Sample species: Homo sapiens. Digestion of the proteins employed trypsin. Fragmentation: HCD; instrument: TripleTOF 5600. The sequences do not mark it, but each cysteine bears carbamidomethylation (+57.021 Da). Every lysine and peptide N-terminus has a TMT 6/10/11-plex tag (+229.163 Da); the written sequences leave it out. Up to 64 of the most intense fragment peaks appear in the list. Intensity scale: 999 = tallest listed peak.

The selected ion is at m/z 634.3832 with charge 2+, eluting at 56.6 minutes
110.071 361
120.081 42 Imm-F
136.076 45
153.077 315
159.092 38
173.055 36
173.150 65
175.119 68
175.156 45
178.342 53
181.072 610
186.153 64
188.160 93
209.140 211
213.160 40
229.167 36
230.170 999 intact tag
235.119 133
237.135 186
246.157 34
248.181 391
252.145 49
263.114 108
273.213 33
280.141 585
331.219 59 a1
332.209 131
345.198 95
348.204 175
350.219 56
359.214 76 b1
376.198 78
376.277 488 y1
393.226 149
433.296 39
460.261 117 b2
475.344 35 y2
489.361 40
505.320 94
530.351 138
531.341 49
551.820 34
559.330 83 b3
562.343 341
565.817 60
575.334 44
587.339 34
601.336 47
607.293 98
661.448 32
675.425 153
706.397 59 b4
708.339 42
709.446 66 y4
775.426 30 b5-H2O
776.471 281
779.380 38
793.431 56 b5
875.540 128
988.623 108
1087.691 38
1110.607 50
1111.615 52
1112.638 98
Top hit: ETVFSVK
Posterior probability: 90%
Modifications: only the fixed ones | Chemical formula: C53[13C]8H100N10[15N]2O16 | Precursor mass error: -5.6 ppm | Matched intensity: 25% | Backbone bonds with an ion: 6 of 6 | Source protein: Titin (TTN, Q8WZ42) | Protein positions: 31808-31814 | Measured neutral mass: 1266.752 Da | Stretches of unproven order: none